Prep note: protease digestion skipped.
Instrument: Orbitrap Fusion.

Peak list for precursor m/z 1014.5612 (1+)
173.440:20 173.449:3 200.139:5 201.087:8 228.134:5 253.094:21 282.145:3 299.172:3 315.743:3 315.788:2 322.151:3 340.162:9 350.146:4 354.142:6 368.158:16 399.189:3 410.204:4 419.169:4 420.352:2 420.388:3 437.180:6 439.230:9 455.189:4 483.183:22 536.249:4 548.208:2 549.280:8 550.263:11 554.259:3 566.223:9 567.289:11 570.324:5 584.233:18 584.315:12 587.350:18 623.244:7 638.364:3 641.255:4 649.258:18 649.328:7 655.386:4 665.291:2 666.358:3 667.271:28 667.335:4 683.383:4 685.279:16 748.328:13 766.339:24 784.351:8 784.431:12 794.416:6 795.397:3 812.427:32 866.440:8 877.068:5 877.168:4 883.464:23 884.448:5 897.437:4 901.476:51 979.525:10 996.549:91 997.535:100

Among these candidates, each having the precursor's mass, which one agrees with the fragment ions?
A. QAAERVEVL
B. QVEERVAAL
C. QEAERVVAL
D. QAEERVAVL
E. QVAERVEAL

It is E, QVAERVEAL. In terms of matched b and y ions, the counts are 1 for A, 3 for B, 2 for C, 1 for D and 7 for E.

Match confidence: secure, 99%
What each peak is: {"a(2)": 200.14, "internal-AE": 201.09, "b(2)": 228.13, "b(3)": 299.17, "b(4)-H2O": 410.20, "b(5)-NH3": 567.29, "y(5)-NH3": 570.32, "b(5)": 584.32, "y(5)": 587.35, "a(6)": 655.39, "b(6)-NH3": 666.36, "b(6)": 683.38, "a(7)": 784.43, "b(7)-H2O": 794.42, "b(7)-NH3": 795.40, "b(7)": 812.43, "b(8)-NH3": 866.44, "b(8)": 883.46, "parent-H2O": 996.55, "parent-NH3": 997.54}